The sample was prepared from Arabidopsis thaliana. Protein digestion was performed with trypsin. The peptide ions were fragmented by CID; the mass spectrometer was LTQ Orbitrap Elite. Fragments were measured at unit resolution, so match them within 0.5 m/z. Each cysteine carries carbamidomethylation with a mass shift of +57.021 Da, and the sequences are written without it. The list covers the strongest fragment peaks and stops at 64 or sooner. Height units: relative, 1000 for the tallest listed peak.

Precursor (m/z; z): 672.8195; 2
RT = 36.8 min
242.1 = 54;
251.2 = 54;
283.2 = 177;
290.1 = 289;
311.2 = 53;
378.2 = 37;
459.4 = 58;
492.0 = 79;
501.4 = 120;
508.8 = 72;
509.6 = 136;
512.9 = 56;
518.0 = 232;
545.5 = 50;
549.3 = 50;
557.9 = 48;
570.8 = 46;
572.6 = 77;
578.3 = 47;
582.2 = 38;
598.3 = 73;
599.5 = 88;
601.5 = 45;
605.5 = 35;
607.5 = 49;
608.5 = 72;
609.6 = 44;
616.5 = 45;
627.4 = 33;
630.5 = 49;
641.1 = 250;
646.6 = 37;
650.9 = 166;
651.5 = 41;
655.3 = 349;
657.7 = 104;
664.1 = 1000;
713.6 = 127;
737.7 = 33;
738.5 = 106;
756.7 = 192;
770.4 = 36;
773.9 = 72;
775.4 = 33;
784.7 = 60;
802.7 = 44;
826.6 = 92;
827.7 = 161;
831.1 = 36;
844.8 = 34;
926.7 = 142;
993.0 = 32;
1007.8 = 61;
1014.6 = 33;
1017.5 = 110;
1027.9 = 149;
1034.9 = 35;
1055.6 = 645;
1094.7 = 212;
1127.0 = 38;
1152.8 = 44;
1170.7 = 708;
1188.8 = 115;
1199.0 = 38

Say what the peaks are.
a2 (283.2), y2 (290.1), b2 (311.2), b3 (501.4), y8++ (518.0), y9++ (599.5), b5-H2O (651.5), precursor-H2O++ (664.1), b6 (770.4), y7-H2O (826.6), b7 (926.7), y8-NH3 (1017.5), b8 (1055.6), b9-H2O (1152.8), b9 (1170.7)

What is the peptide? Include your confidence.
FYW[+3.9949]APTREDR
Match confidence: 90%